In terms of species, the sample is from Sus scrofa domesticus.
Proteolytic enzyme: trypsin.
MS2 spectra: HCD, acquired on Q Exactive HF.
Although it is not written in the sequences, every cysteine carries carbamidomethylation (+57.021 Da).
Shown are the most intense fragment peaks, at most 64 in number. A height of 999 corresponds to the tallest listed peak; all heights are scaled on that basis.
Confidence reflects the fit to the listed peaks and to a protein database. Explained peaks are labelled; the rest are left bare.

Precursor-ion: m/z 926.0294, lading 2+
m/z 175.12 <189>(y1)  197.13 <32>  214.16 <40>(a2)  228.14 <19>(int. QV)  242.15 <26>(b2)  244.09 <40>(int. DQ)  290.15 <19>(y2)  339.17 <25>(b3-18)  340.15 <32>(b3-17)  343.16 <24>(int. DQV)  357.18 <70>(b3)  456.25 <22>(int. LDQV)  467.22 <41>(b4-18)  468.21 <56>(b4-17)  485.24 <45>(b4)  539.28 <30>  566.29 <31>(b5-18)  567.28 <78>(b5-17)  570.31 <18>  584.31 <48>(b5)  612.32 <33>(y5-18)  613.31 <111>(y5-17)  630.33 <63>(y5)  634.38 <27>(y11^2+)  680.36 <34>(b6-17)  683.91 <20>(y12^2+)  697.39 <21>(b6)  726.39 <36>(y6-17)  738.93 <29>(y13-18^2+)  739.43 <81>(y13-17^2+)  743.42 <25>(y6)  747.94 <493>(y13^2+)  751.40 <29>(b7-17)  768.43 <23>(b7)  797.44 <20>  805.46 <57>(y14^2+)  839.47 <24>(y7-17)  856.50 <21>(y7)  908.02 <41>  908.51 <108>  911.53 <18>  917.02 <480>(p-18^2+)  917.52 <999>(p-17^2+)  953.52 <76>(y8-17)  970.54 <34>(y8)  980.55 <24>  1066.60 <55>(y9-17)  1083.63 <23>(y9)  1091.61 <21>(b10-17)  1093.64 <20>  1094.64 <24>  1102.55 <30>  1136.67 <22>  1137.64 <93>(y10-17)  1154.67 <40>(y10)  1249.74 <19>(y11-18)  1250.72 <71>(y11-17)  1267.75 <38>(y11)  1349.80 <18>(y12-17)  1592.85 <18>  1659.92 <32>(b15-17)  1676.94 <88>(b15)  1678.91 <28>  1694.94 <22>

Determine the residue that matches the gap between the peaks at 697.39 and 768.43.
Between the peaks lies a gap of 71.04, matching alanine (A), for which the residue mass is 71.04.

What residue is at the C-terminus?
Arginine [R].

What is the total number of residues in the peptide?
Residue count: 16.

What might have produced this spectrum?
QLDQVIAINLLPSRDR, near certain

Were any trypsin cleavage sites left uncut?
n = 1; after R14.

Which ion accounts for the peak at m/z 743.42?
At m/z 743.42 the ion is y6, which denotes the last 6 residues (LPSRDR), charge 1+.

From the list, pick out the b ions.
b2, b3, b4, b5, b6, b7 and b15.